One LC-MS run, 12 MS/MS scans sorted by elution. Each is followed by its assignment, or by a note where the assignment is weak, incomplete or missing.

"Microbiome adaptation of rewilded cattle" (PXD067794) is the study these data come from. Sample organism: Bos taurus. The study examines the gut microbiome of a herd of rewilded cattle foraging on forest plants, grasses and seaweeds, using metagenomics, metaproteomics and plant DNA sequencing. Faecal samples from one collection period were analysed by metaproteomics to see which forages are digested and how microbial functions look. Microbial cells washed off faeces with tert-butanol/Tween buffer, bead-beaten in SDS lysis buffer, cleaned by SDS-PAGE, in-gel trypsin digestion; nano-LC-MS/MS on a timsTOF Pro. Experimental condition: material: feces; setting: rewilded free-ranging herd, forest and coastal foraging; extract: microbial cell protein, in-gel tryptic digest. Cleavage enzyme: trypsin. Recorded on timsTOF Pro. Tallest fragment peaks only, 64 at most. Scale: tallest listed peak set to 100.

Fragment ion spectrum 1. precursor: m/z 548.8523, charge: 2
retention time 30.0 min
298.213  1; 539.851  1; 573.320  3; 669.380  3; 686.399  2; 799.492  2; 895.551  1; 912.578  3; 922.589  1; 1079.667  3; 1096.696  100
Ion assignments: y5 (573.320), y6 +L (686.399), y7 +I (799.492), y8 +L (912.578), b3 +ALL (298.213), b9 (922.589), y6-NH3 (669.380), y8-NH3 (895.551), p-H2O++ (539.851), p (1096.696)
Likeliest peptide: ALLILANGRR (high)
Matched intensity: 98%
Cleavages seen: 5 of 9
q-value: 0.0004

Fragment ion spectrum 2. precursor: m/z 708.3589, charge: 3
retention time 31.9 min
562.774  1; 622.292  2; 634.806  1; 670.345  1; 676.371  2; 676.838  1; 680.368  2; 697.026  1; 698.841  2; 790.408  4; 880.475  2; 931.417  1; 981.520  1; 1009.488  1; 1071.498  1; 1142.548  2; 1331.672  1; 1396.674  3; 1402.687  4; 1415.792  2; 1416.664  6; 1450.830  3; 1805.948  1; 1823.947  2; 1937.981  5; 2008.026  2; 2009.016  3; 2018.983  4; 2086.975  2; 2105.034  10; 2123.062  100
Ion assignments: y5 (680.368), y7 +TV (880.475), y8 +T (981.520), y13 (1450.830), y16 +EDE (1823.947), y17 +N (1937.981), y18 +A (2009.016), y18+++ (670.345), b10 (1071.498), b11 +A (1142.548), b12++ +T (622.292), y16-H2O (1805.948), b11-H2O++ (562.774), p (2123.062)
Likeliest peptide: NANEDEKKAAATTVQEYLK (high)
Matched intensity: 73%
Cleavages seen: 8 of 18
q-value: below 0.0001

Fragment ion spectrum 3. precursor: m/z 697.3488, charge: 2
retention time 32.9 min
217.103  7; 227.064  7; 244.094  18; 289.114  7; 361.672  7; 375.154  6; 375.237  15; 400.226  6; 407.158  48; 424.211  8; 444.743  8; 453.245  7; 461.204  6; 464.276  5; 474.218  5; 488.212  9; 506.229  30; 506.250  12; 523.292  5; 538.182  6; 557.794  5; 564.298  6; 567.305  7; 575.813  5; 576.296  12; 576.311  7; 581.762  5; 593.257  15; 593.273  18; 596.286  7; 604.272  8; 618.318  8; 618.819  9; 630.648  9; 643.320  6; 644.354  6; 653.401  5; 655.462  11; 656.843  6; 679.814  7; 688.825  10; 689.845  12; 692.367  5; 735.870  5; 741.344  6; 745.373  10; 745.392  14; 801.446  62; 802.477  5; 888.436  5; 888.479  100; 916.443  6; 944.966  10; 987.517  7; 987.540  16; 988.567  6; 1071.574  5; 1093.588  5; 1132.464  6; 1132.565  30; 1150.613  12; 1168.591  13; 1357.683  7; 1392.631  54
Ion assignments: y3 +TVR (375.237), y7 (801.446), y8 +S (888.479), y8++ (444.743), y9 +V (987.540), y10 +Y (1150.613), y10++ (575.813), b2 +DQ (244.094), b3 +Y (407.158), b4 +V (506.229), b5 +S (593.257), y10-NH3++ (567.305), b2-NH3 (227.064), b4-H2O (488.212), y10++ isotope (576.311)
Likeliest peptide: DQYVSPETVTVR (high)
Matched intensity: 45%
Cleavages seen: 5 of 11
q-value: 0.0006

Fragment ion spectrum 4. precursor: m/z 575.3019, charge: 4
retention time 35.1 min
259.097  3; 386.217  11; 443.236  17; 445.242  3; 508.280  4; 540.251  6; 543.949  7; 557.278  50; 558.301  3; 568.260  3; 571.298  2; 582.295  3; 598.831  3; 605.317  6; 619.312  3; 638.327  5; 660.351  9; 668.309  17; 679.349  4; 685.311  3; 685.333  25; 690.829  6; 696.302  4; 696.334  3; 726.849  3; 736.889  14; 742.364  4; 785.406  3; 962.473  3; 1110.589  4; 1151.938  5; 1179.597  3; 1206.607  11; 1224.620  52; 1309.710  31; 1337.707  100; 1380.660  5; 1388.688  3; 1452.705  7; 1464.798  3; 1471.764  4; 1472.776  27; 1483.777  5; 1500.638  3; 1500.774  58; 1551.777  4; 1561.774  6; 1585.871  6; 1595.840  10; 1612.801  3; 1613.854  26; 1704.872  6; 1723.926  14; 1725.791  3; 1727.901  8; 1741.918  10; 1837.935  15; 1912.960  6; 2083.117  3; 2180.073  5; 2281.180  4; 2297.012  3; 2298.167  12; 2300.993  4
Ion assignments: y3 +PNR (386.217), y4 +G (443.236), y5 +N (557.278), y6 +Q (685.333), y11++ (638.327), b10 (1110.589), b11 +N (1224.620), b12 +I (1337.707), b13 +Y (1500.774), b14 +L (1613.854), b15 +Q (1741.918), b17 +NG (1912.960), y5-NH3 (540.251), y6-NH3 (668.309), b11-H2O (1206.607), b12-H2O++ (660.351), b13-NH3++ (742.364), b14-H2O (1595.840), b15-H2O (1723.926), b16-H2O (1837.935), a12 (1309.710), a13 (1472.776)
Likeliest peptide: KLISVDTEHSNIYLQNGPNR (high)
Matched intensity: 73%
Cleavages seen: 9 of 19
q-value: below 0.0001

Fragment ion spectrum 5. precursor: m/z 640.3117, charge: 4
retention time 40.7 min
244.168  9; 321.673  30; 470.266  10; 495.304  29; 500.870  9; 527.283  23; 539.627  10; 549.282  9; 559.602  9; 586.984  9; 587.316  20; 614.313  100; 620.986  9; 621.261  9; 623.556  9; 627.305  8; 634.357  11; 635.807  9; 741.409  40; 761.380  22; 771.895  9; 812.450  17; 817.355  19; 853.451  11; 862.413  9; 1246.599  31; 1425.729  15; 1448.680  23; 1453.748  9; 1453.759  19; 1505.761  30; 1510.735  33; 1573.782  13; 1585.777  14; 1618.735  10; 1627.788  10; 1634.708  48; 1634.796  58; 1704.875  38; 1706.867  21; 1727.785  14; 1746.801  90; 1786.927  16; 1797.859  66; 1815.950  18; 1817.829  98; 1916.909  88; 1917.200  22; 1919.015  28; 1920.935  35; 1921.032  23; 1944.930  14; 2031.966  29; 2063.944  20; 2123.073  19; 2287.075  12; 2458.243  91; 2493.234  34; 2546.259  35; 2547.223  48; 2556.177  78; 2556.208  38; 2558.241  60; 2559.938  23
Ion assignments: y2 +PK (244.168), y4 +PE (470.266), y5 +G (527.283), y6 +S (614.313), y7 +F (761.380), y14++ (817.355), y15 +L (1746.801), y16 +A (1817.829), y17 +V (1916.909), y18 +M[Oxidation] (2063.944), b4 (495.304), b5++ +M[Oxidation] (321.673), b6 +V (741.409), b7 +A (812.450), b13 (1505.761), b14 +E (1634.796), b15 +Y (1797.859), b16 +F (1944.930), b17 +S (2031.966), p-H2O++++ (635.807), p (2558.241)
Likeliest peptide: RQPIM[Oxidation]VALGQHEEEYFSGPEPK (very high)
Matched intensity: 47%
Cleavages seen: 12 of 21
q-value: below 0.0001

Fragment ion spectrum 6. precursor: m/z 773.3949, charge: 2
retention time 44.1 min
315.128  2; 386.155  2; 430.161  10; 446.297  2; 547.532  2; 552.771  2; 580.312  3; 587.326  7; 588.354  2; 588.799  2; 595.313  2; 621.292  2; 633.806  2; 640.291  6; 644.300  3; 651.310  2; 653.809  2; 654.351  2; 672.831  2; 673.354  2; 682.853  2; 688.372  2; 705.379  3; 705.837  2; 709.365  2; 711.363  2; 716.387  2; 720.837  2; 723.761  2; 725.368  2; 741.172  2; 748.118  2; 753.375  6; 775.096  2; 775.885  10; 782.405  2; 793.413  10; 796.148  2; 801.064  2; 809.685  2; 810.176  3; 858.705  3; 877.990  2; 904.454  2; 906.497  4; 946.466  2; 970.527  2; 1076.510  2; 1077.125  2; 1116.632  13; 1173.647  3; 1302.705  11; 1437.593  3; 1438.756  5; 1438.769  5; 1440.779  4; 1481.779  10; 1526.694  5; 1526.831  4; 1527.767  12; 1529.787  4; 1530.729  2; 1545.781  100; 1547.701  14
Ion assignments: y4 (446.297), y7 +M[Oxidation]AE (793.413), y8 +L (906.497), y10 +PI (1116.632), y11 +G (1173.647), y11++ (587.326), y12 +E (1302.705), b5 (430.161), b7 +PI (640.291), b8 +L (753.375), p (1545.781)
Likeliest peptide: GGEEGPILM[Oxidation]AETVVK (very high)
Matched intensity: 52%
Cleavages seen: 6 of 14
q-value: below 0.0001

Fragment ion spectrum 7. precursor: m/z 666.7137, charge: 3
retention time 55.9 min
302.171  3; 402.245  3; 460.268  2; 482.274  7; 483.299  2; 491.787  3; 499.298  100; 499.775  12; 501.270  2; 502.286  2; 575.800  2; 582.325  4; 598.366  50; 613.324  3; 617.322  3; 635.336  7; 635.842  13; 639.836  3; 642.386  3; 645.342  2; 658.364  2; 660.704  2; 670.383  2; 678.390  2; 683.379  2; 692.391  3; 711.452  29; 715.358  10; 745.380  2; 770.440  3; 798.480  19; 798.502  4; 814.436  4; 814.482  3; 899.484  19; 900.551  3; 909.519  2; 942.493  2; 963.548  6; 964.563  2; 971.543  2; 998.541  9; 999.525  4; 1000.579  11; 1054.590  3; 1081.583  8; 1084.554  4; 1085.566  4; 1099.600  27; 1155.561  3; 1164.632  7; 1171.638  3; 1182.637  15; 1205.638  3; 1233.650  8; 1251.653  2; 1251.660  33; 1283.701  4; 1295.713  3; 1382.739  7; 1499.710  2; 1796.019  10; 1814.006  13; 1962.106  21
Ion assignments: y4 (402.245), y5 +P (499.298), y6 +V (598.366), y7 +L (711.452), y8 +S (798.480), y10 +TT (1000.579), y17 (1814.006), b6 (642.386), b7 +Q (770.440), b8 +E (899.484), b9 +V (998.541), b9++ (499.775), b10 +T (1099.600), y5-NH3 (482.274), y10-H2O++ (491.787), b10-H2O (1081.583), b11-H2O (1182.637), b12-H2O++ (635.336), b13-H2O (1382.739), p-H2O+++ (660.704), internal-VTT (302.171)
Likeliest peptide: AISEKIQEVTTSLVPGAVR (very high)
Matched intensity: 63%
Cleavages seen: 11 of 18
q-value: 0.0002

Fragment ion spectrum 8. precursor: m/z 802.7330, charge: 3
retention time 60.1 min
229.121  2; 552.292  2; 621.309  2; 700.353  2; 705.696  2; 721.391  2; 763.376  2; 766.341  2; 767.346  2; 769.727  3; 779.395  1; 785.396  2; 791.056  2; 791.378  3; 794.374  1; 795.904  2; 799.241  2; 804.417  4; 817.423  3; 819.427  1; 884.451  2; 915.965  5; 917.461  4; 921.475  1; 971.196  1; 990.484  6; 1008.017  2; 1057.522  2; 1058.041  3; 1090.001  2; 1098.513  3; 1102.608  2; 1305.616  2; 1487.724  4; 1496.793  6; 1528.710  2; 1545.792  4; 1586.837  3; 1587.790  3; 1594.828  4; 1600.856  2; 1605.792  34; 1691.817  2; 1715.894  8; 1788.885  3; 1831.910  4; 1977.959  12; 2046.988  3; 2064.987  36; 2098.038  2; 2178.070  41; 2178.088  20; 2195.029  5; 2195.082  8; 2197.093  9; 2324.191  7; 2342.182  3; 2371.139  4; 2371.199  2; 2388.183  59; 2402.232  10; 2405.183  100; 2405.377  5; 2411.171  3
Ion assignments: y6 (817.423), y9 +LAT (1102.608), y13 (1600.856), y14 +D (1715.894), y15++ +D (915.965), y16 +M[Oxidation] (1977.959), y17 +S (2064.987), y18 +L (2178.070), b2 +EV (229.121), b16 (1831.910), y17-H2O (2046.988), b12-H2O++ (700.353), b18-H2O++ (1057.522)
Likeliest peptide: EVLSM[Oxidation]DDEIQKLATELYHQK (high)
Matched intensity: 25%
Cleavages seen: 9 of 19
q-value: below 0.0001

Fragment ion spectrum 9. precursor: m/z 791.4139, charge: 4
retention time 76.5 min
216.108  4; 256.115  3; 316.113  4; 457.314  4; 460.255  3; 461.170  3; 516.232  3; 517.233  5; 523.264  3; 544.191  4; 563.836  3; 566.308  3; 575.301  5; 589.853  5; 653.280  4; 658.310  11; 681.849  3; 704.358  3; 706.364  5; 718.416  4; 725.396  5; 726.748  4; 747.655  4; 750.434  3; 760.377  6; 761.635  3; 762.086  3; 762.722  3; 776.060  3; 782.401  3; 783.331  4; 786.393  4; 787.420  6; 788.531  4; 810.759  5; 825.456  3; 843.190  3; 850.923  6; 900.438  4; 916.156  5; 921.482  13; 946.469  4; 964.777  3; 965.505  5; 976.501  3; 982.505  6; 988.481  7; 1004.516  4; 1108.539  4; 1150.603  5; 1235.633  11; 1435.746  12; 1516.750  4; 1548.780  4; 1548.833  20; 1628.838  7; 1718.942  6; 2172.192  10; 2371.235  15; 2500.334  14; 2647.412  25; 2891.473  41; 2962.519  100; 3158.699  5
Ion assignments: y10 (1235.633), y12 +TV (1435.746), y13 +I (1548.833), y15 +AV (1718.942), y19 (2172.192), y22 +AEQ (2500.334), y23 +F (2647.412), y24+++ +D (921.482), y25 +E (2891.473), y26 +A (2962.519), b5 (516.232), b19-NH3++ (1004.516), internal-AED (316.113)
Likeliest peptide: SLAEDFAEQPIKDAVITVPAFFNQAERR (high)
Matched intensity: 54%
Cleavages seen: 10 of 27
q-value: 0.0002

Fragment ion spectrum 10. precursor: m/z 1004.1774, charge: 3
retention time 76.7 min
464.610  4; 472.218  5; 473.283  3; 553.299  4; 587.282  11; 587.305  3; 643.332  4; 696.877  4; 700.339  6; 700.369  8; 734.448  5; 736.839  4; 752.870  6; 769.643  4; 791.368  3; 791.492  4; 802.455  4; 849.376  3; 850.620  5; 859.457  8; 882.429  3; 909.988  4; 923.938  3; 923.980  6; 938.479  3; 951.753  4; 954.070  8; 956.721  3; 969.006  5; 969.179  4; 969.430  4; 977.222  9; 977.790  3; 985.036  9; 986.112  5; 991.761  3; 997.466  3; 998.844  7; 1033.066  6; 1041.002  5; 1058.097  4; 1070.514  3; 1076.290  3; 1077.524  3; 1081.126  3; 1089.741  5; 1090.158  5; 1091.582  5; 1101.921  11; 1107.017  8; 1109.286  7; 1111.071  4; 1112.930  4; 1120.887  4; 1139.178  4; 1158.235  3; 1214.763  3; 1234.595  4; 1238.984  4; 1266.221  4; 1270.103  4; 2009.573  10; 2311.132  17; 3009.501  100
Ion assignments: y5 (587.282), y6 +I (700.369), b4 (473.283), b8 (859.457), b12++ (696.877), b16++ (923.980), b20 (2311.132), y4-H2O (472.218)
Likeliest peptide: IM[Oxidation]IVITDGEKYLDPLEYSDVIPEADR (low)

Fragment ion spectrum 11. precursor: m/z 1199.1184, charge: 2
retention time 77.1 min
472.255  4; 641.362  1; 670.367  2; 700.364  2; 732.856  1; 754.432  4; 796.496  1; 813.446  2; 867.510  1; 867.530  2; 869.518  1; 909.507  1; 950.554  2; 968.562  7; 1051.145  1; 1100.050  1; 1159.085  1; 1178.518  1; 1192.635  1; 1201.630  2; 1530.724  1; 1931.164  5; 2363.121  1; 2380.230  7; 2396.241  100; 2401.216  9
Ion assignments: y5 (472.255), y7 +DL (700.364), y8 +L (813.446), y15 (1530.724), b6 (641.362), b7 +L (754.432), b8 +L (867.510), b9 +T (968.562), b9-H2O (950.554)
Likeliest peptide: ALELDVLLTPM[Oxidation]M[Oxidation]GPALDLNGPGK (high)
Matched intensity: 15%
Cleavages seen: 7 of 22
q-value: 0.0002

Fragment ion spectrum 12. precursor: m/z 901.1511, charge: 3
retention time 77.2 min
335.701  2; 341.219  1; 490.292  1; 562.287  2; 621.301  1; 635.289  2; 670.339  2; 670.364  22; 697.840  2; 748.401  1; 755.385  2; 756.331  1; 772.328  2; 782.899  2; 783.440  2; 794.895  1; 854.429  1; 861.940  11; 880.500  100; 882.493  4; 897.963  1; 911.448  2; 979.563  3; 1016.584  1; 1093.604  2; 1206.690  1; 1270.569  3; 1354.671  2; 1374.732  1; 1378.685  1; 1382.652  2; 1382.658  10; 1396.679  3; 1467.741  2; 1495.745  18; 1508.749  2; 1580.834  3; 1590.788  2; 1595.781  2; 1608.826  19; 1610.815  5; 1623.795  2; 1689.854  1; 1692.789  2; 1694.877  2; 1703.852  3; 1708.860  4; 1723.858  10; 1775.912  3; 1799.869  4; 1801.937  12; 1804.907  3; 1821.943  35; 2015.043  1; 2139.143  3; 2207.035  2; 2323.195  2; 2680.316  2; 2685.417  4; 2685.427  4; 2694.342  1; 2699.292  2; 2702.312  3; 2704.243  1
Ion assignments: y6 (670.364), y7 +I (783.440), y8 +P (880.500), y9 +V (979.563), y9++ (490.292), y10 +N (1093.604), y11 +L (1206.690), b5 (562.287), b11++ (635.289), b12 +I (1382.658), b13 +L (1495.745), b14 +L (1608.826), b15++ +N (861.940), b16 +V (1821.943), b16-NH3 (1804.907), b18-NH3 (2015.043), a12 (1354.671), a13 (1467.741), a14 (1580.834), internal-LLN (341.219)
Likeliest peptide: VDFSLSSDRDFILLNVPIPQAQAR (high)
Matched intensity: 68%
Cleavages seen: 9 of 23
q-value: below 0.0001